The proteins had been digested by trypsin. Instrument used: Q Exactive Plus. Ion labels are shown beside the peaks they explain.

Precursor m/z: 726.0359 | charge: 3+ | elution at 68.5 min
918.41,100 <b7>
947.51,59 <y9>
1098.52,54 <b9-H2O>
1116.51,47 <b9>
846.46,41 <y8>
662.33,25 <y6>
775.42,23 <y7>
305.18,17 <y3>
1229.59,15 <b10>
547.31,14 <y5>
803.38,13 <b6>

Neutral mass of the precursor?
Computed: 2175.086 Da. Method: (m/z − 1.00728) × 3.

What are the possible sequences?
RPWAYEDPTITALDIESAK - very strong, 99%

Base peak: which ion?
The peak at m/z 918.41 is assigned to b7, which represents the first 7 residues (RPWAYED), charge 1+.

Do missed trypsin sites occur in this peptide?
No site was missed.

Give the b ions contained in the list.
b6, b7, b9 and b10.